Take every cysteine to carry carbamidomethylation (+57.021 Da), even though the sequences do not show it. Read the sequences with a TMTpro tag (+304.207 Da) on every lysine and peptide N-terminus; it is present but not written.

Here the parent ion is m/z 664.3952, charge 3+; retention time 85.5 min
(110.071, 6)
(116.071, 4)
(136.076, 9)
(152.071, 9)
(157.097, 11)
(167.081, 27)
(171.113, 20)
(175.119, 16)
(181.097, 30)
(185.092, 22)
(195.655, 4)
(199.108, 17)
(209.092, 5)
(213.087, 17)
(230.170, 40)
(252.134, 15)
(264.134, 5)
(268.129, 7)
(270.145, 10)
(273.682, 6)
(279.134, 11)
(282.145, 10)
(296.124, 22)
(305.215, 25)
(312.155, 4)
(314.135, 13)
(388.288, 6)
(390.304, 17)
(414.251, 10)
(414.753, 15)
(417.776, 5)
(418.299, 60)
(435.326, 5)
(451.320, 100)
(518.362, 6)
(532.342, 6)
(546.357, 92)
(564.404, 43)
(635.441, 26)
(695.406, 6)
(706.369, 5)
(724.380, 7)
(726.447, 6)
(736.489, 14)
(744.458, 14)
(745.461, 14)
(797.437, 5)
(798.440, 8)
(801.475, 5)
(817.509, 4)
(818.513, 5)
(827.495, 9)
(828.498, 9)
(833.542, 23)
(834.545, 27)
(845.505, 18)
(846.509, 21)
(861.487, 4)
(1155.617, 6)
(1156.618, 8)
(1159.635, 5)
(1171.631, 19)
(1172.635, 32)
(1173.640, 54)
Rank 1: IQPTTPSEPTAIK 99%
Modifications: only the fixed ones
Precursor error: +2.1 ppm
Share of listed intensity explained: 48%
Cleavages seen: 9 of 12
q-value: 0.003
From protein: Dystrophin (DMD, P11532)
Position in protein: 855-867
Identified fragments: 451.320 [y1]; 546.357 [b2]; 418.299 [b1]; 564.404 [y2]; 635.441 [y3]; 305.215 [cleaved tag]; 833.542 [y5]; 296.124 [internal PSE-H2O]; 845.505 [b5]; 390.304 [a1]; 252.134 [internal PTA-H2O]; 736.489 [y4]; 744.458 [b4]; 314.135 [internal PSE]; 270.145 [internal PTA]; 827.495 [b5-H2O]; 726.447 [b4-H2O]; 518.362 [a2]; 817.509 [a5]

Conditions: The sample was obtained from Homo sapiens. The protein sample was treated with trypsin for digestion. These are HCD spectra acquired on Orbitrap Exploris 480.